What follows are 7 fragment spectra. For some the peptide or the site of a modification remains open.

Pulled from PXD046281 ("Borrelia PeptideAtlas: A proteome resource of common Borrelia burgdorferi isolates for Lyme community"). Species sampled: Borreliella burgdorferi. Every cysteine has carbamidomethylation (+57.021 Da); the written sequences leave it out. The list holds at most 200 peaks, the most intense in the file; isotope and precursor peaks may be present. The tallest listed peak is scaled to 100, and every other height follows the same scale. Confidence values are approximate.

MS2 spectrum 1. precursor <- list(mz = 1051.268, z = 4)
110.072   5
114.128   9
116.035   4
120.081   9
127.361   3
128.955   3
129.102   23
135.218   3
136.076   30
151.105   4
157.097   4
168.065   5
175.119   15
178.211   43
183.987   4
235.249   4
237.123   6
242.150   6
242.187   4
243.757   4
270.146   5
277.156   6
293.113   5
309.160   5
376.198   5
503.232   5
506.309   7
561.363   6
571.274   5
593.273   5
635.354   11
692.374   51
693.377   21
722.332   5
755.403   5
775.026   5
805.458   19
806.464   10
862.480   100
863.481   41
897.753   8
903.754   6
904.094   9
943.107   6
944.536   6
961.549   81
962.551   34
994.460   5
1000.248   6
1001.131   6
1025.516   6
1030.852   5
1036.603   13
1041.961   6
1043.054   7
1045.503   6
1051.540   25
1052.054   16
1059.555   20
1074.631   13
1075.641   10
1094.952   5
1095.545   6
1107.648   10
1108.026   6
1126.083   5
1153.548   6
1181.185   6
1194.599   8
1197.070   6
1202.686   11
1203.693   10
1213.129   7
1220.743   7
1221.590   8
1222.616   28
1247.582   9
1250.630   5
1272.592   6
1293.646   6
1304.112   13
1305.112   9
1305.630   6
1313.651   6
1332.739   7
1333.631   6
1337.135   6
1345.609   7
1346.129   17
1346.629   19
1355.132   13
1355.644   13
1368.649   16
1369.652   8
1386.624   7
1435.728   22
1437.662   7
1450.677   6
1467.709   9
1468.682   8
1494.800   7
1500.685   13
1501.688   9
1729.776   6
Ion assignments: nothing assigned
Assignment: no reliable match

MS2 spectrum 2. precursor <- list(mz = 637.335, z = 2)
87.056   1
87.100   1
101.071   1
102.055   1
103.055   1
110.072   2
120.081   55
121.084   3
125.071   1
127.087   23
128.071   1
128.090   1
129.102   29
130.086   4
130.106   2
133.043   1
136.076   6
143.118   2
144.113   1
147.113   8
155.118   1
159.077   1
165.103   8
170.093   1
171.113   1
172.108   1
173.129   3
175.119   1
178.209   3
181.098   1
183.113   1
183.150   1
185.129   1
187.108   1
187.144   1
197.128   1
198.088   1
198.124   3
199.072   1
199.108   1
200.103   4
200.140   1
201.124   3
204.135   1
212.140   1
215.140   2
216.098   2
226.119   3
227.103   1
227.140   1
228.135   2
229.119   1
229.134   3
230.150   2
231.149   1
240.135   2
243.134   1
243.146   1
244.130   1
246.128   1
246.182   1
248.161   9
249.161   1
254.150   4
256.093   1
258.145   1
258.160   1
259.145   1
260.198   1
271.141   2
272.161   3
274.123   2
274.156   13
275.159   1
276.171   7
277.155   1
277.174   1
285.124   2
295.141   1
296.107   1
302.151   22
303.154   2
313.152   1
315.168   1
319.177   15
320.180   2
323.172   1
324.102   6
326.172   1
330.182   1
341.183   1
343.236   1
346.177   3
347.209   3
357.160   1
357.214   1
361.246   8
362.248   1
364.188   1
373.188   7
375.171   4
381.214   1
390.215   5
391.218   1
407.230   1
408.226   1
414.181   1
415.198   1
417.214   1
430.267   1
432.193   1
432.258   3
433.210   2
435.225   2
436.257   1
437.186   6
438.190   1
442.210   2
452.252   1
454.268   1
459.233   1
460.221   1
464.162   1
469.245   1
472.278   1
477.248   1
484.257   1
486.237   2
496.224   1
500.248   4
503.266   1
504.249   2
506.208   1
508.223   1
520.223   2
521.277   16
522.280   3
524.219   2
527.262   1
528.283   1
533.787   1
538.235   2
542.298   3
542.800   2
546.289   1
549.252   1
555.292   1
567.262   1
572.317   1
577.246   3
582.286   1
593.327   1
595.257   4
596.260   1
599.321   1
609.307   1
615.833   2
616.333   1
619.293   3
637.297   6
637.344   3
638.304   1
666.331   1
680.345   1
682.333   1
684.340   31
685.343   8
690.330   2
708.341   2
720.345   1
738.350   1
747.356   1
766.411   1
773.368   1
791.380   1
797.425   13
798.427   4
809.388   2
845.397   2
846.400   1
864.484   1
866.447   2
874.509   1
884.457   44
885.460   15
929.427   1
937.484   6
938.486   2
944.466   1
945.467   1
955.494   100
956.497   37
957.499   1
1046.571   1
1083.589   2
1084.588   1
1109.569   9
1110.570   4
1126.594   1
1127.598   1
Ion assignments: y1+ 147.113, y2+ 248.161, y3+ 361.246, y4+ 521.277, y5+ 684.340, y6+ 797.425, y7+ 884.457, y8+ 955.494, y9+ 1083.589, y9++ 542.298, y1-H2O+ 129.102, y1-NH3+ 130.086, y2-H2O+ 230.150, y3-H2O+ 343.236, y4-H2O+ 503.266, y4-NH3+ 504.249, y5-H2O+ 666.331, y6-H2O++ 390.215, y7-H2O+ 866.447, y8-H2O+ 937.484, y8-H2O++ 469.245, y9-NH3++ 533.787, int AS 159.077, int SI-CO 173.129, int SI-H2O 183.113, int LT-CO 187.144, int LT-H2O 197.128, int KA 200.140, int SI 201.124, int LT 215.140, int CL-CO 246.128, int IY-CO 249.161, int ASI-H2O 254.150, int ASI 272.161, int CL 274.123, int IY 277.155, int YC-CO 296.107, int YC 324.102, int SIY-H2O 346.177, int CLT-H2O 357.160, int SIY 364.188, int CLT 375.171, int ASIY 435.225, int IYC 437.186, int SIYC 524.219, int YCLT 538.235, F immonium 120.081, C(cam) immonium 133.043, Y immonium 136.076, F immonium iso1 121.084, y1-H2O+ iso1 130.106, y3+ iso1 362.248, int IYC iso1 438.190, y4+ iso1 522.280, y9++ iso1 542.800, y5+ iso1 685.343, y6+ iso1 798.427, y7+ iso1 885.460, y8-H2O+ iso1 938.486, y8+ iso1 956.497, y8+ iso2 957.499, y9+ iso1 1084.588
Assignment: (ac)-FKASIYCLTK via the M+1 peak (high)
Modifications: acetylation on the N-terminus | Intensity explained: 64% | Order taken from the database: none

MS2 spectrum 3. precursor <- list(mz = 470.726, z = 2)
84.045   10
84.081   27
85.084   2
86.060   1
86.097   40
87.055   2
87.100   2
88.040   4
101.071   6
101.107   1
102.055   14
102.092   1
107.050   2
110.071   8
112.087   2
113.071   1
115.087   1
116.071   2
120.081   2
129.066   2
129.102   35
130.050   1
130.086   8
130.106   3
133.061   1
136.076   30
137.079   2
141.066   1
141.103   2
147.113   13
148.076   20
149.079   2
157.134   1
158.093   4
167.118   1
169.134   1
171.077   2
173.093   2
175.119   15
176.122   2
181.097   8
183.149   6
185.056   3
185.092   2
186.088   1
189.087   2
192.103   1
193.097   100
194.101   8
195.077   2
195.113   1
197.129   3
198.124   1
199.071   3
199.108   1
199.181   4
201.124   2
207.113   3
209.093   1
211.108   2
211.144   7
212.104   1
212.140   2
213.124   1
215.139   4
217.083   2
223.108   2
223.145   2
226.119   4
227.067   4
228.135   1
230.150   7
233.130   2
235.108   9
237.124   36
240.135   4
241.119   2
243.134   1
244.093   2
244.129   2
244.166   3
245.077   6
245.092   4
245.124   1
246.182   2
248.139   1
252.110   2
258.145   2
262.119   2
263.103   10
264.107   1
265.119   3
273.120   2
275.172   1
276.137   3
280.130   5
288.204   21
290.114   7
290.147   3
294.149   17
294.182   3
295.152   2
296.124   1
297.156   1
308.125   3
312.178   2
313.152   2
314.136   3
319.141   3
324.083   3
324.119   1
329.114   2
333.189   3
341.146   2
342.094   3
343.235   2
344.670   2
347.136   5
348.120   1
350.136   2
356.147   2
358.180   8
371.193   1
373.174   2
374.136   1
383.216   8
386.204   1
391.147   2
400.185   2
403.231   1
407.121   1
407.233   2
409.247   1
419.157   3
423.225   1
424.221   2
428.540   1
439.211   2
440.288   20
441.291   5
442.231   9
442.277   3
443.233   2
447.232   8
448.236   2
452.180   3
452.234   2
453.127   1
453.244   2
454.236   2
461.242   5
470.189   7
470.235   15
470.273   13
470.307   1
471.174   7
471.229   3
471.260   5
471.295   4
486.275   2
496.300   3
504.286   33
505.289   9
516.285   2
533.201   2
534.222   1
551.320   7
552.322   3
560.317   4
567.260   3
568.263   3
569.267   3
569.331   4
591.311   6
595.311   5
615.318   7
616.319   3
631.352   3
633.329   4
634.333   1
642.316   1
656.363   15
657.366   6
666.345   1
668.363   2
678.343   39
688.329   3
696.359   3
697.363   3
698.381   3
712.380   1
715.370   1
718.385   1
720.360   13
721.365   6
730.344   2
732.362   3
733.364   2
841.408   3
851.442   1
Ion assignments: nothing assigned
Assignment: none found

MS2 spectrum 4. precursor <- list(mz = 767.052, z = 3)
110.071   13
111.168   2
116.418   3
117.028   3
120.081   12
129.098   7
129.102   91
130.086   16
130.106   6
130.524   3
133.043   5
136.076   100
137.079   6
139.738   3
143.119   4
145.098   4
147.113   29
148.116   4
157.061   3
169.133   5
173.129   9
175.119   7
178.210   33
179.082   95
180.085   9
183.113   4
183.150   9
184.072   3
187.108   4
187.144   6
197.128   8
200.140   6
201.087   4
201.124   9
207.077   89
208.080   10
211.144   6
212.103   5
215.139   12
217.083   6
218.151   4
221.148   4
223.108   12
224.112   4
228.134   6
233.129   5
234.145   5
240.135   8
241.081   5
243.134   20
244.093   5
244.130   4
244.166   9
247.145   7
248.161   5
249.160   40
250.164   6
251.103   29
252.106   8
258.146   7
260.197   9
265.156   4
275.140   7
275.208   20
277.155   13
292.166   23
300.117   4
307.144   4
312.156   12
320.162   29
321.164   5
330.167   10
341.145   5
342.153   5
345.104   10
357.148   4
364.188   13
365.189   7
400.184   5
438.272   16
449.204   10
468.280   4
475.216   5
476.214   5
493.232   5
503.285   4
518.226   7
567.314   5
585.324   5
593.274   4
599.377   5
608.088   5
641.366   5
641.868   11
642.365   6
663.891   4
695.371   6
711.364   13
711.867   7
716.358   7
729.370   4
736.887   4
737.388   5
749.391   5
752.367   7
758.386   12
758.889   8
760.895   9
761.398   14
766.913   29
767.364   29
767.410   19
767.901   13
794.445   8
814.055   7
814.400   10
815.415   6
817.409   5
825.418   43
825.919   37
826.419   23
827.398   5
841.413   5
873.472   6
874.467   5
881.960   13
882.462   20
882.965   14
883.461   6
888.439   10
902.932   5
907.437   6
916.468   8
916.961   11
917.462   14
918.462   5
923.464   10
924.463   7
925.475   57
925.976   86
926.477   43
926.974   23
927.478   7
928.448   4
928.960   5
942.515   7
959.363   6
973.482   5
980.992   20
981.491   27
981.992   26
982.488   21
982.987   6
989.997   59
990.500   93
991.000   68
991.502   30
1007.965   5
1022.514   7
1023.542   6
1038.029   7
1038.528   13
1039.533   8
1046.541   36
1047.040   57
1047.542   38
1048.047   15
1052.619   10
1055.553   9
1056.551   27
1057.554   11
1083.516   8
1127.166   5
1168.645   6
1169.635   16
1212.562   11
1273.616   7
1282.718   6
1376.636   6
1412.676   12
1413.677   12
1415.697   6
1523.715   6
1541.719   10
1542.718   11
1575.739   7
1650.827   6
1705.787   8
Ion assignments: nothing assigned
Assignment: unassigned

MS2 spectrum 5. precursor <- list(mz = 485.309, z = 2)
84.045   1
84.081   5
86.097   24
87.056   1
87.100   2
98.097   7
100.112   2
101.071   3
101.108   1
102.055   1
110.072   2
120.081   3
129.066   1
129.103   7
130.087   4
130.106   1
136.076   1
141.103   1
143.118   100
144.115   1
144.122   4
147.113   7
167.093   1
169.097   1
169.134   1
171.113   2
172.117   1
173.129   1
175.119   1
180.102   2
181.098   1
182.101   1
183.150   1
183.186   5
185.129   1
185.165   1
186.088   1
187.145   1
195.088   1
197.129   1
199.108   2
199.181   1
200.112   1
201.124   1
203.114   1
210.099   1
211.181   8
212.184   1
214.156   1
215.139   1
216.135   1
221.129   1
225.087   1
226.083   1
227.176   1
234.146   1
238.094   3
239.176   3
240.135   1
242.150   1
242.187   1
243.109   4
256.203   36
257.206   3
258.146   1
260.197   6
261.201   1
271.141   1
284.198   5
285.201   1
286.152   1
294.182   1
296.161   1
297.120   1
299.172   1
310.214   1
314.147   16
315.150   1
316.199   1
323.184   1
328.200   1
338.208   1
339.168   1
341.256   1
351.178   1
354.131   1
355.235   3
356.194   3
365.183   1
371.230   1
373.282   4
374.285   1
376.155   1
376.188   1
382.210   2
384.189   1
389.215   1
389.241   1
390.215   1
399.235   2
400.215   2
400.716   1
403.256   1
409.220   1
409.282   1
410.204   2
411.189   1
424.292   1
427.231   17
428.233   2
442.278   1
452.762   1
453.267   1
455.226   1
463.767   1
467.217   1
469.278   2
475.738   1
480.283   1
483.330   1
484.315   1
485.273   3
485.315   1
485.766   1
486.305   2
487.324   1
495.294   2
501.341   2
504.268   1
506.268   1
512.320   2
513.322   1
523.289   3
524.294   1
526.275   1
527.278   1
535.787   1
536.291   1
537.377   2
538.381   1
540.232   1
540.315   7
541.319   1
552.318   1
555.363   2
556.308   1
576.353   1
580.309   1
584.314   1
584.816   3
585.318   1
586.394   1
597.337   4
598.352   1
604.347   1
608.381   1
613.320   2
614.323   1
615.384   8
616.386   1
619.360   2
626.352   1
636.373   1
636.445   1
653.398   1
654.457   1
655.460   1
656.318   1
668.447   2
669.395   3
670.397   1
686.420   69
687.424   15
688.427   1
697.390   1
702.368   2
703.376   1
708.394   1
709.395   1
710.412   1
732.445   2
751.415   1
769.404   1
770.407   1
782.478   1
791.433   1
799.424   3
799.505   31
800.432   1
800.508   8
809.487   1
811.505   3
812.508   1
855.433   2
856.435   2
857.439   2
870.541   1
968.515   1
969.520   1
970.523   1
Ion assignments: y1+ 147.113, y5+ 501.341, y6+ 615.384, y7+ 686.420, y8+ 799.505, b1+ 171.113, b2+ 284.198, b3+ 355.235, b4+ 469.278, y1-H2O+ 129.103, y1-NH3+ 130.087, y2-NH3+ 201.124, y6-NH3+ 598.352, y7-NH3+ 669.395, y8-NH3+ 782.478, b3-NH3+ 338.208, a1+ 143.118, a2+ 256.203, p++ 485.315, int LA 185.129, int AN 186.088, int IL-CO 199.181, int IL 227.176, int ANG 243.109, int LAN 299.172, int LANG 356.194, K-NH3 immonium 84.081, L/I immonium 86.097, N immonium 87.056, K immonium 101.108, L/I immonium iso1 87.100, y1-H2O+ iso1 130.106, a1+ iso1 144.122, b1+ iso1 172.117, a2+ iso1 257.206, b2+ iso1 285.201, y6+ iso1 616.386, y7-NH3+ iso1 670.397, y7+ iso1 687.424, y7+ iso2 688.427, y8+ iso1 800.508
Assignment: (ac)-KLANGILAK (high)
Modifications: acetylation on the N-terminus | Intensity explained: 62% | Order taken from the database: G5-A8

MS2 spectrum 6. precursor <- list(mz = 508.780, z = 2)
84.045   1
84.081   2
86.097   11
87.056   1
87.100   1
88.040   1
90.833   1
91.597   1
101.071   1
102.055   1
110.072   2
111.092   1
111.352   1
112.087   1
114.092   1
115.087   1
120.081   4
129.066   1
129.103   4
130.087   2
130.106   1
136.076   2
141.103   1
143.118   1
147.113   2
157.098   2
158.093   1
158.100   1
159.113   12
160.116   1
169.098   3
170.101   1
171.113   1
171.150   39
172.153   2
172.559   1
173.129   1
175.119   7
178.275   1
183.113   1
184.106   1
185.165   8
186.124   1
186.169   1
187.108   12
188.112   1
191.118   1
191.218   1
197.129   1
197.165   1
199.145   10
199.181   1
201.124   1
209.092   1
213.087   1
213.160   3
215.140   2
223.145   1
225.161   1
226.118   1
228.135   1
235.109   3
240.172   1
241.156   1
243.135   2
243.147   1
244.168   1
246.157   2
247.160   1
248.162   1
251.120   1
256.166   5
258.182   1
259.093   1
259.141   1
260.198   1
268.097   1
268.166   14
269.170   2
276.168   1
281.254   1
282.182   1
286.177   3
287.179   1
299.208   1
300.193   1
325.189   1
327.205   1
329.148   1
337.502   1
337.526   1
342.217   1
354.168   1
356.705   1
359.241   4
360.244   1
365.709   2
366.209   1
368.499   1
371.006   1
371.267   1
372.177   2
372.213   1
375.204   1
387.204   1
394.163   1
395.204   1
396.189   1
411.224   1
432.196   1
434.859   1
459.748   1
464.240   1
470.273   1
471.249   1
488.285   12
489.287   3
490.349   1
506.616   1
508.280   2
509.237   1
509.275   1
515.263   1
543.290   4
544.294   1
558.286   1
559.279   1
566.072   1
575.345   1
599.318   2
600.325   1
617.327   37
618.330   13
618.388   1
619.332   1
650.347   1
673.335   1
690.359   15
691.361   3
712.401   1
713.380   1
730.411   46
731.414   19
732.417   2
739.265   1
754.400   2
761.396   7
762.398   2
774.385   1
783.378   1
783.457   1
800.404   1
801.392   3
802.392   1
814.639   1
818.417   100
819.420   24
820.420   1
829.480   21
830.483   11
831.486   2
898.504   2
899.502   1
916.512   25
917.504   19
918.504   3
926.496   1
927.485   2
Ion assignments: y1+ 175.119, y2+ 246.157, y3+ 359.241, y4+ 488.285, y5+ 617.327, y6+ 730.411, y6++ 365.709, y8+ 916.512, y1-NH3+ 158.093, y3-NH3+ 342.217, y4-H2O+ 470.273, y5-H2O+ 599.318, y6-H2O+ 712.401, y6-NH3+ 713.380, y6-H2O++ 356.705, y8-H2O+ 898.504, a2+ 171.113, p++ 508.280, int VSI-H2O 282.182, int VSI 300.193, int IEE-H2O 354.168, int IEE 372.177, E-H2O immonium 84.045, L/I immonium 86.097, E immonium 102.055, R-NH3 immonium 112.087, L/I immonium iso1 87.100, y2+ iso1 247.160, y3+ iso1 360.244, y6++ iso1 366.209, y4+ iso1 489.287, y5-H2O+ iso1 600.325, y5+ iso1 618.330, y5+ iso2 619.332, y6+ iso1 731.414, y6+ iso2 732.417, y8-H2O+ iso1 899.502, y8+ iso1 917.504, y8+ iso2 918.504
Assignment: (ac)-GVSIEELAR via the M+1 peak (high)
Modifications: acetylation on the N-terminus | Intensity explained: 37% | Order taken from the database: V2-S3

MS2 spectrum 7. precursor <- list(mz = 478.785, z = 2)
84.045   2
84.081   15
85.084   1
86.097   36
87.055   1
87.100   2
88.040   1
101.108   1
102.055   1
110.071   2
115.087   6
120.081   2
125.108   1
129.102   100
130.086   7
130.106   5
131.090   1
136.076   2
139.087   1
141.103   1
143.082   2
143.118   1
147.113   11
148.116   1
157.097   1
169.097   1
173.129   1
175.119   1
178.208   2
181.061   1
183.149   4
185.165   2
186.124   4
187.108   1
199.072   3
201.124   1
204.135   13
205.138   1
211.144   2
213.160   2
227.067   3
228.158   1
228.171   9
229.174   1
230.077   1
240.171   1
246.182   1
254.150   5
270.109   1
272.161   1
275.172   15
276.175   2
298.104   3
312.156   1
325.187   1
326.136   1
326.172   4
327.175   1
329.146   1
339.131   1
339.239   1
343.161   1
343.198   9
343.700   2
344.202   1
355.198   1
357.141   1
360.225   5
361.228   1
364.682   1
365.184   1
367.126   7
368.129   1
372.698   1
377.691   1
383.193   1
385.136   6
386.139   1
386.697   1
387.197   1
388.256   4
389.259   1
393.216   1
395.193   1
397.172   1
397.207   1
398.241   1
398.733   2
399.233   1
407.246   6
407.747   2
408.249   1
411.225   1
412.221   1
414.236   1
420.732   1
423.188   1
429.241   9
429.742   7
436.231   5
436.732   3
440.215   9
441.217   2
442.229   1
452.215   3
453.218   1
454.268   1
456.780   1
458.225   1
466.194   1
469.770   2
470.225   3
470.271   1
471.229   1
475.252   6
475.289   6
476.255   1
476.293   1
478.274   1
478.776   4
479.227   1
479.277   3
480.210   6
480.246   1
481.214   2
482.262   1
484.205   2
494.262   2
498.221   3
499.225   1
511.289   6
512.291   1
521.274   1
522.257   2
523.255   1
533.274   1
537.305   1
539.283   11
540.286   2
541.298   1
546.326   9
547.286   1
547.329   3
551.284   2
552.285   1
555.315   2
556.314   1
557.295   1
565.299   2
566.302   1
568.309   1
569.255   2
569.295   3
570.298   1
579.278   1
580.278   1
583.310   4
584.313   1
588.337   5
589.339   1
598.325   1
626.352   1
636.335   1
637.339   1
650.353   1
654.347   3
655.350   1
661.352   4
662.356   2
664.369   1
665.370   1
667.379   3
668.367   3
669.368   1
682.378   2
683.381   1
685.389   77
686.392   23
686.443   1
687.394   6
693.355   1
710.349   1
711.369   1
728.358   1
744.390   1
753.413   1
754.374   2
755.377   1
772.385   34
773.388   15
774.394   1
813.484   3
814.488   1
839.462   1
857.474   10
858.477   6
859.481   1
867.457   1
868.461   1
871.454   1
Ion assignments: y1+ 147.113, y2+ 246.182, y3+ 360.225, y4+ 475.252, y5+ 588.337, y6+ 685.389, y6++ 343.198, y7+ 813.484, y7++ 407.246, b6++ 355.198, y1-H2O+ 129.102, y1-NH3+ 130.086, y2-H2O+ 228.171, y4-NH3+ 458.225, y6-H2O+ 667.379, y6-NH3+ 668.367, y7-H2O++ 398.241, y7-NH3++ 398.733, a3+ 339.239, int PLD 326.172, int DNV 329.146, int LDN 343.161, int PLDN 440.215, int LDNV 442.229, int KPLD 454.268, int PLDNV 539.283, K-NH3 immonium 84.081, L/I immonium 86.097, N immonium 87.055, D immonium 88.040, K immonium 101.108, K-NH3 immonium iso1 85.084, L/I immonium iso1 87.100, y1-H2O+ iso1 130.106, y1-NH3+ iso1 131.090, y1+ iso1 148.116, y2-H2O+ iso1 229.174, int PLD iso1 327.175, y6++ iso1 343.700, y6++ iso2 344.202, y3+ iso1 361.228, y7-NH3++ iso1 399.233, y7++ iso1 407.747, y7++ iso2 408.249, int PLDN iso1 441.217, y4+ iso1 476.255, int PLDNV iso1 540.286, int PLDNV iso2 541.298, y5+ iso1 589.339, y6-NH3+ iso1 669.368, y6+ iso1 686.392, y6+ iso2 687.394, y7+ iso1 814.488
Assignment: (ac)-VKPLDNVK via the M+2 peak (high)
Modifications: acetylation on the N-terminus | Intensity explained: 53% | Order taken from the database: none